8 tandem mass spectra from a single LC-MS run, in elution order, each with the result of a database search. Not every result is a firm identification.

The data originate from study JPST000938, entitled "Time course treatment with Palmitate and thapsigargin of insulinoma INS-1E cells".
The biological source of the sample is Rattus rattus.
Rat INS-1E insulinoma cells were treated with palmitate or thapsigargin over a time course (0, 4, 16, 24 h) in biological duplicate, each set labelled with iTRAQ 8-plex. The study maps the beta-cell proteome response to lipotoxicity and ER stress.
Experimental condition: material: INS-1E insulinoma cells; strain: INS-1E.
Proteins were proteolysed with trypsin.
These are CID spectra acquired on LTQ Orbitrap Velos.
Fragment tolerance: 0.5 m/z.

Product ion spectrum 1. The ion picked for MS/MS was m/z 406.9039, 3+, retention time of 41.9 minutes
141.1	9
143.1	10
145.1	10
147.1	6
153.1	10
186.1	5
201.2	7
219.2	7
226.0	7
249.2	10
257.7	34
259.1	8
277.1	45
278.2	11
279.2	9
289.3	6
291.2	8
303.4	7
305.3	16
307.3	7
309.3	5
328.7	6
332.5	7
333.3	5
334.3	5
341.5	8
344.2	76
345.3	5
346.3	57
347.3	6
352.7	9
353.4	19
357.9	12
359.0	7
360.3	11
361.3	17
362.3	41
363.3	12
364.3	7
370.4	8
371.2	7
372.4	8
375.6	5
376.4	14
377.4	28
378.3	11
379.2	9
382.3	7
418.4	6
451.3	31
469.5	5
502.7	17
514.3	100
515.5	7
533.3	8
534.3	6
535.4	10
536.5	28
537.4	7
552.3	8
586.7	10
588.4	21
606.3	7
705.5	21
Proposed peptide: (+304.21)-DVSVPELR
Posterior probability: 80%
Other possibilities: none in contention
Ion assignments:
141.1	9	n/a
143.1	10	n/a
145.1	10	n/a
147.1	6	n/a
153.1	10	n/a
186.1	5	n/a
201.2	7	n/a
219.2	7	n/a
226.0	7	n/a
249.2	10	n/a
257.7	34	y4++
259.1	8	n/a
277.1	45	n/a
278.2	11	n/a
279.2	9	n/a
289.3	6	n/a
291.2	8	n/a
303.4	7	n/a
305.3	16	n/a
307.3	7	y5++
309.3	5	n/a
328.7	6	n/a
332.5	7	n/a
333.3	5	n/a
334.3	5	n/a
341.5	8	n/a
344.2	76	b4-H2O++
345.3	5	n/a
346.3	57	n/a
347.3	6	n/a
352.7	9	n/a
353.4	19	b4++
357.9	12	n/a
359.0	7	n/a
360.3	11	n/a
361.3	17	n/a
362.3	41	n/a
363.3	12	n/a
364.3	7	n/a
370.4	8	n/a
371.2	7	n/a
372.4	8	n/a
375.6	5	n/a
376.4	14	n/a
377.4	28	n/a
378.3	11	n/a
379.2	9	n/a
382.3	7	n/a
418.4	6	n/a
451.3	31	n/a
469.5	5	n/a
502.7	17	n/a
514.3	100	y4
515.5	7	n/a
533.3	8	n/a
534.3	6	n/a
535.4	10	n/a
536.5	28	n/a
537.4	7	n/a
552.3	8	n/a
586.7	10	n/a
588.4	21	n/a
606.3	7	b3
705.5	21	b4

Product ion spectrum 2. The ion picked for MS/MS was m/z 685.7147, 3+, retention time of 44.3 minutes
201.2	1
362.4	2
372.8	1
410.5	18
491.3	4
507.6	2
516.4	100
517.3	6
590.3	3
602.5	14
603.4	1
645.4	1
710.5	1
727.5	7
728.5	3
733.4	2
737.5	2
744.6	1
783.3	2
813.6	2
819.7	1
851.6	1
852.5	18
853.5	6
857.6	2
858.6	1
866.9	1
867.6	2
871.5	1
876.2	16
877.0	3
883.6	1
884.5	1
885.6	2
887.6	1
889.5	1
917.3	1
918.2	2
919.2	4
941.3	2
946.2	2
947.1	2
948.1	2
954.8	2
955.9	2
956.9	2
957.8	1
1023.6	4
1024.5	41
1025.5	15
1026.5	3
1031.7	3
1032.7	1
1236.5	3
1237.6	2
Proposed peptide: (+304.21)-GEVFDGDPDK(+304.21)VLR
Posterior probability: 99%
Other possibilities: none in contention
Ion assignments:
201.2	1	n/a
362.4	2	n/a
372.8	1	n/a
410.5	18	y4++
491.3	4	b2
507.6	2	n/a
516.4	100	y6++
517.3	6	n/a
590.3	3	b3
602.5	14	y8++
603.4	1	n/a
645.4	1	n/a
710.5	1	n/a
727.5	7	n/a
728.5	3	n/a
733.4	2	n/a
737.5	2	n/a
744.6	1	n/a
783.3	2	n/a
813.6	2	n/a
819.7	1	n/a
851.6	1	n/a
852.5	18	b5
853.5	6	b5 isotope
857.6	2	n/a
858.6	1	n/a
866.9	1	n/a
867.6	2	n/a
871.5	1	n/a
876.2	16	n/a
877.0	3	n/a
883.6	1	n/a
884.5	1	n/a
885.6	2	n/a
887.6	1	n/a
889.5	1	n/a
917.3	1	n/a
918.2	2	n/a
919.2	4	n/a
941.3	2	b12++
946.2	2	n/a
947.1	2	n/a
948.1	2	n/a
954.8	2	n/a
955.9	2	n/a
956.9	2	n/a
957.8	1	n/a
1023.6	4	n/a
1024.5	41	b7
1025.5	15	b7 isotope
1026.5	3	n/a
1031.7	3	y6
1032.7	1	y6 isotope
1236.5	3	b9
1237.6	2	b9 isotope

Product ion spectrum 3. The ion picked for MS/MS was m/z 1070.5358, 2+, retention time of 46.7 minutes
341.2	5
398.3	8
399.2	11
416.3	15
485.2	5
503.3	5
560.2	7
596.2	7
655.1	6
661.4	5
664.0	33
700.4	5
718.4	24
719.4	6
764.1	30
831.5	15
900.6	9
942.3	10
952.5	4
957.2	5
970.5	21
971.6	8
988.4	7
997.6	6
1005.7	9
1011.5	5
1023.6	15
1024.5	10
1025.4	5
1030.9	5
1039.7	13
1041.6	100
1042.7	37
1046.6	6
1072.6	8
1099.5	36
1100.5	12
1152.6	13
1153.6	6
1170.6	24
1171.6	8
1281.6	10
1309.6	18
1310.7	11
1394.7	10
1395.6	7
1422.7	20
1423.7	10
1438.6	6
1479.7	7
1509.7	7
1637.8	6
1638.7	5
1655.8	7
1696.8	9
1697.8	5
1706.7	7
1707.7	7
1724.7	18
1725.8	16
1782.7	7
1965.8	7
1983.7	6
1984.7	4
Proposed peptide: (+42.01)-ANLGSEAEREPLLGTGSPGSR
Posterior probability: 99%
Other possibilities: none in contention
Ion assignments:
341.2	5	b3
398.3	8	b4
399.2	11	y4-NH3
416.3	15	y4
485.2	5	n/a
503.3	5	y5
560.2	7	y6
596.2	7	b6-H2O
655.1	6	n/a
661.4	5	y7
664.0	33	y13++
700.4	5	y8-H2O
718.4	24	y8
719.4	6	y8 isotope
764.1	30	y15++
831.5	15	y9
900.6	9	y18++
942.3	10	a9
952.5	4	b9-H2O
957.2	5	y19++
970.5	21	b9
971.6	8	b9 isotope
988.4	7	n/a
997.6	6	n/a
1005.7	9	n/a
1011.5	5	n/a
1023.6	15	y11-H2O
1024.5	10	n/a
1025.4	5	n/a
1030.9	5	n/a
1039.7	13	n/a
1041.6	100	y11
1042.7	37	y11 isotope
1046.6	6	n/a
1072.6	8	n/a
1099.5	36	b10
1100.5	12	b10 isotope
1152.6	13	y12-H2O
1153.6	6	n/a
1170.6	24	y12
1171.6	8	y12 isotope
1281.6	10	a12
1309.6	18	b12
1310.7	11	b12 isotope
1394.7	10	a13
1395.6	7	n/a
1422.7	20	b13
1423.7	10	b13 isotope
1438.6	6	n/a
1479.7	7	b14
1509.7	7	y15-NH3
1637.8	6	n/a
1638.7	5	n/a
1655.8	7	y16
1696.8	9	a17
1697.8	5	n/a
1706.7	7	b17-H2O
1707.7	7	b17-H2O isotope
1724.7	18	b17
1725.8	16	b17 isotope
1782.7	7	n/a
1965.8	7	b20
1983.7	6	n/a
1984.7	4	n/a

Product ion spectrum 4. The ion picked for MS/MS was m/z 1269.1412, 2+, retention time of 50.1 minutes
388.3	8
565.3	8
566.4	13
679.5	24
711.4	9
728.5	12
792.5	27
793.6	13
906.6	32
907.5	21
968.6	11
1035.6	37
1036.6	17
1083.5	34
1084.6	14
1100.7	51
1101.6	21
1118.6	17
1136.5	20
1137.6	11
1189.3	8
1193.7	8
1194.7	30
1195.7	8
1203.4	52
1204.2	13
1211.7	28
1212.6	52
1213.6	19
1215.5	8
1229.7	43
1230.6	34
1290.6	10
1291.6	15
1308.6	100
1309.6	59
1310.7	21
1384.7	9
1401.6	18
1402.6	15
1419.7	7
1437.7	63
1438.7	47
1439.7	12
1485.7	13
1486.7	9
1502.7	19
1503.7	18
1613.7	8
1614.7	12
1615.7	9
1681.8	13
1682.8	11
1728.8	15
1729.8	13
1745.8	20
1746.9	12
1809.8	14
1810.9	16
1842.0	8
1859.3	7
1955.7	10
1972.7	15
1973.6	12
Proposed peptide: (+304.21)-TC(+57.02)LLNETGDEPFQYK(+304.21)N
Posterior probability: 99%
Other possibilities: none in contention
Ion assignments:
388.3	8	n/a
565.3	8	y2
566.4	13	b2
679.5	24	b3
711.4	9	y3-NH3
728.5	12	y3
792.5	27	b4
793.6	13	b4 isotope
906.6	32	b5
907.5	21	b5 isotope
968.6	11	n/a
1035.6	37	b6
1036.6	17	b6 isotope
1083.5	34	y6-NH3
1084.6	14	y6-NH3 isotope
1100.7	51	y6
1101.6	21	y6 isotope
1118.6	17	b7-H2O
1136.5	20	b7
1137.6	11	b7 isotope
1189.3	8	n/a
1193.7	8	b8
1194.7	30	n/a
1195.7	8	n/a
1203.4	52	b15++
1204.2	13	n/a
1211.7	28	y7-H2O
1212.6	52	y7-NH3
1213.6	19	y7-NH3 isotope
1215.5	8	n/a
1229.7	43	y7
1230.6	34	y7 isotope
1290.6	10	b9-H2O
1291.6	15	b9-NH3
1308.6	100	b9
1309.6	59	b9 isotope
1310.7	21	n/a
1384.7	9	y9-NH3
1401.6	18	y9
1402.6	15	y9 isotope
1419.7	7	b10-H2O
1437.7	63	b10
1438.7	47	b10 isotope
1439.7	12	n/a
1485.7	13	y10-NH3
1486.7	9	y10-NH3 isotope
1502.7	19	y10
1503.7	18	y10 isotope
1613.7	8	y11-H2O
1614.7	12	y11-NH3
1615.7	9	y11-NH3 isotope
1681.8	13	b12
1682.8	11	b12 isotope
1728.8	15	y12-NH3
1729.8	13	y12-NH3 isotope
1745.8	20	y12
1746.9	12	y12 isotope
1809.8	14	b13
1810.9	16	b13 isotope
1842.0	8	y13-NH3
1859.3	7	n/a
1955.7	10	n/a
1972.7	15	n/a
1973.6	12	n/a

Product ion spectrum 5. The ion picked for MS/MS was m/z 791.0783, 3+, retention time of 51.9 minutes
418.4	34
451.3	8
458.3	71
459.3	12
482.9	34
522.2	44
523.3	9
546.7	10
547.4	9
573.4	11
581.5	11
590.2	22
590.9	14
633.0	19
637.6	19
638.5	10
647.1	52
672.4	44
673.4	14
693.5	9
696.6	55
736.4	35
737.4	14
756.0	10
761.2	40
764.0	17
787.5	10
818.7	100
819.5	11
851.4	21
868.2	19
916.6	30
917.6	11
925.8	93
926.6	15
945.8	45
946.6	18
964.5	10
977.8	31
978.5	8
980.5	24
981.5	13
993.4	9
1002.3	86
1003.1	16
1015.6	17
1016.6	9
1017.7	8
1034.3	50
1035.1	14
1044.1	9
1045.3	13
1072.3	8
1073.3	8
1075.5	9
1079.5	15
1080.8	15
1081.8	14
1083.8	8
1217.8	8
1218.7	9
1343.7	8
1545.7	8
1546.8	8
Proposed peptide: (+304.21)-IFQRDQSLVEDVDTM(+15.99)VR
Posterior probability: 99%
Other possibilities: none in contention
Ion assignments:
418.4	34	b1
451.3	8	n/a
458.3	71	n/a
459.3	12	n/a
482.9	34	b5++
522.2	44	y4
523.3	9	y4 isotope
546.7	10	n/a
547.4	9	n/a
573.4	11	n/a
581.5	11	n/a
590.2	22	n/a
590.9	14	n/a
633.0	19	n/a
637.6	19	n/a
638.5	10	n/a
647.1	52	b8++
672.4	44	n/a
673.4	14	n/a
693.5	9	b3
696.6	55	b9++
736.4	35	y6
737.4	14	y6 isotope
756.0	10	n/a
761.2	40	b10++
764.0	17	n/a
787.5	10	n/a
818.7	100	b11++
819.5	11	n/a
851.4	21	y7
868.2	19	b12++
916.6	30	b13-H2O++
917.6	11	n/a
925.8	93	b13++
926.6	15	n/a
945.8	45	n/a
946.6	18	n/a
964.5	10	b5
977.8	31	y16++
978.5	8	n/a
980.5	24	y8
981.5	13	y8 isotope
993.4	9	n/a
1002.3	86	n/a
1003.1	16	n/a
1015.6	17	n/a
1016.6	9	n/a
1017.7	8	n/a
1034.3	50	n/a
1035.1	14	n/a
1044.1	9	n/a
1045.3	13	n/a
1072.3	8	n/a
1073.3	8	n/a
1075.5	9	n/a
1079.5	15	y9
1080.8	15	n/a
1081.8	14	n/a
1083.8	8	n/a
1217.8	8	n/a
1218.7	9	n/a
1343.7	8	n/a
1545.7	8	n/a
1546.8	8	n/a

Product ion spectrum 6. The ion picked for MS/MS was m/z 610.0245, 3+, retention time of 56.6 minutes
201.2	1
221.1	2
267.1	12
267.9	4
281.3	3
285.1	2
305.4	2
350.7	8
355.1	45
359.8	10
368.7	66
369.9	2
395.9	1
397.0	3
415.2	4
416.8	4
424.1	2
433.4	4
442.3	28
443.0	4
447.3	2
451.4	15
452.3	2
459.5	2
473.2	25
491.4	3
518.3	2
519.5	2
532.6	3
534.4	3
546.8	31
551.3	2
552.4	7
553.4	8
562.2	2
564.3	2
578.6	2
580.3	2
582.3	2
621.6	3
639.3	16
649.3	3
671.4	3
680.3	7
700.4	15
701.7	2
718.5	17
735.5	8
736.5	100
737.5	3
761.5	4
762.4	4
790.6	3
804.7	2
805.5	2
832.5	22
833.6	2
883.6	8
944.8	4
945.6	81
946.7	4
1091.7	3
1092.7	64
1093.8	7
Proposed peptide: (+304.21)-LLDDALFPSTK(+304.21)
Posterior probability: 99%
Other possibilities: none in contention
Ion assignments:
201.2	1	n/a
221.1	2	n/a
267.1	12	n/a
267.9	4	n/a
281.3	3	n/a
285.1	2	n/a
305.4	2	n/a
350.7	8	n/a
355.1	45	n/a
359.8	10	n/a
368.7	66	y4++
369.9	2	n/a
395.9	1	n/a
397.0	3	n/a
415.2	4	n/a
416.8	4	b5++
424.1	2	n/a
433.4	4	n/a
442.3	28	y5++
443.0	4	n/a
447.3	2	n/a
451.4	15	y1
452.3	2	y1 isotope
459.5	2	n/a
473.2	25	b6++
491.4	3	n/a
518.3	2	n/a
519.5	2	n/a
532.6	3	n/a
534.4	3	n/a
546.8	31	b7++
551.3	2	n/a
552.4	7	y2
553.4	8	n/a
562.2	2	n/a
564.3	2	n/a
578.6	2	n/a
580.3	2	n/a
582.3	2	n/a
621.6	3	n/a
639.3	16	y3 or b9++
649.3	3	y9++
671.4	3	n/a
680.3	7	n/a
700.4	15	n/a
701.7	2	n/a
718.5	17	y4-H2O
735.5	8	n/a
736.5	100	y4
737.5	3	y4 isotope
761.5	4	b4
762.4	4	n/a
790.6	3	n/a
804.7	2	n/a
805.5	2	n/a
832.5	22	b5
833.6	2	b5 isotope
883.6	8	y5
944.8	4	n/a
945.6	81	b6
946.7	4	b6 isotope
1091.7	3	n/a
1092.7	64	b7
1093.8	7	b7 isotope

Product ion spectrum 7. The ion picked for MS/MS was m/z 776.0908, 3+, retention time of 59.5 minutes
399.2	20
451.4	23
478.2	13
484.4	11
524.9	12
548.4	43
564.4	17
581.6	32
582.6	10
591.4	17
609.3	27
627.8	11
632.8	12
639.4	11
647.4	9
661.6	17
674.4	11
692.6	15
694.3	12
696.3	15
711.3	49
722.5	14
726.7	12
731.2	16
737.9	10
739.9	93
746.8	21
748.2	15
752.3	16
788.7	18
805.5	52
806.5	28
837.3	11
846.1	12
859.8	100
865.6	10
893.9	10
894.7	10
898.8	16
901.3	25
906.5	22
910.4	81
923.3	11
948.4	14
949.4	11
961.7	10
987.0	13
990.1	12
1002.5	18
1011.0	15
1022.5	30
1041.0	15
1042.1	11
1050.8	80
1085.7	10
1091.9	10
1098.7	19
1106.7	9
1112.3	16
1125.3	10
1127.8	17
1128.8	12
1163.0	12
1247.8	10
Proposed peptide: (+304.21)-DLGPTLLIHGVTPVTC(+57.02)TDL
Posterior probability: 99%
Other possibilities: none in contention
Ion assignments:
399.2	20	n/a
451.4	23	n/a
478.2	13	n/a
484.4	11	n/a
524.9	12	n/a
548.4	43	n/a
564.4	17	n/a
581.6	32	n/a
582.6	10	n/a
591.4	17	y5-H2O or y11-H2O++
609.3	27	y5
627.8	11	n/a
632.8	12	n/a
639.4	11	n/a
647.4	9	n/a
661.6	17	b10++
674.4	11	n/a
692.6	15	n/a
694.3	12	n/a
696.3	15	n/a
711.3	49	b11++
722.5	14	n/a
726.7	12	n/a
731.2	16	n/a
737.9	10	n/a
739.9	93	n/a
746.8	21	n/a
748.2	15	n/a
752.3	16	n/a
788.7	18	b5
805.5	52	y7
806.5	28	y7 isotope
837.3	11	n/a
846.1	12	n/a
859.8	100	b14++
865.6	10	n/a
893.9	10	n/a
894.7	10	n/a
898.8	16	n/a
901.3	25	n/a
906.5	22	y8
910.4	81	b15++
923.3	11	n/a
948.4	14	n/a
949.4	11	n/a
961.7	10	n/a
987.0	13	n/a
990.1	12	b16++
1002.5	18	n/a
1011.0	15	n/a
1022.5	30	n/a
1041.0	15	b17++
1042.1	11	n/a
1050.8	80	n/a
1085.7	10	n/a
1091.9	10	n/a
1098.7	19	n/a
1106.7	9	n/a
1112.3	16	n/a
1125.3	10	n/a
1127.8	17	b8
1128.8	12	b8 isotope
1163.0	12	n/a
1247.8	10	n/a

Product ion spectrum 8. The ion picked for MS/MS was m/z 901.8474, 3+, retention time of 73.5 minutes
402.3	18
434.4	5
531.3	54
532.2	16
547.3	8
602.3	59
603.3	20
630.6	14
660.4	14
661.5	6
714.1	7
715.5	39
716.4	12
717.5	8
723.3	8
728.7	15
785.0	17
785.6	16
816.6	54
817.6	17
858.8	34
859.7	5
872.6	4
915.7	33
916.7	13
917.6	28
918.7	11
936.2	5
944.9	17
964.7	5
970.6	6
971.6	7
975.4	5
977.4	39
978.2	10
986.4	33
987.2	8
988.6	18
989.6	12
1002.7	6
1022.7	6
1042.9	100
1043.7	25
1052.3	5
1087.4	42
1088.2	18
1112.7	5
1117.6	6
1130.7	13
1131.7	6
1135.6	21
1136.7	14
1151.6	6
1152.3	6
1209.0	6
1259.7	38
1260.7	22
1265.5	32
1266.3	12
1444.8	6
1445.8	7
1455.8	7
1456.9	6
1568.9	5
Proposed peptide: (+304.21)-EIIGVVSQEPVLFATTIAENIR
Posterior probability: 99%
Other possibilities: none in contention
Ion assignments:
402.3	18	y3
434.4	5	b1
531.3	54	y4
532.2	16	y4 isotope
547.3	8	b2
602.3	59	y5
603.3	20	y5 isotope
630.6	14	b9++
660.4	14	b3
661.5	6	b3 isotope
714.1	7	y13-H2O++
715.5	39	y6
716.4	12	y6 isotope
717.5	8	n/a
723.3	8	y13++
728.7	15	b11++
785.0	17	b12++
785.6	16	n/a
816.6	54	b5 or y7
817.6	17	n/a
858.8	34	b13++
859.7	5	n/a
872.6	4	n/a
915.7	33	b6
916.7	13	b6 isotope
917.6	28	y8
918.7	11	y8 isotope
936.2	5	n/a
944.9	17	b15++ or y17++
964.7	5	n/a
970.6	6	y9-H2O
971.6	7	y9-NH3
975.4	5	n/a
977.4	39	n/a
978.2	10	n/a
986.4	33	b16-H2O++
987.2	8	n/a
988.6	18	y9
989.6	12	y9 isotope
1002.7	6	b7
1022.7	6	y19++
1042.9	100	b17-H2O++
1043.7	25	n/a
1052.3	5	n/a
1087.4	42	b18++
1088.2	18	n/a
1112.7	5	b8-H2O
1117.6	6	y10-H2O
1130.7	13	b8
1131.7	6	b8 isotope
1135.6	21	y10
1136.7	14	y10 isotope
1151.6	6	n/a
1152.3	6	n/a
1209.0	6	b20++
1259.7	38	b9
1260.7	22	b9 isotope
1265.5	32	b21++
1266.3	12	n/a
1444.8	6	y13
1445.8	7	n/a
1455.8	7	b11
1456.9	6	b11 isotope
1568.9	5	b12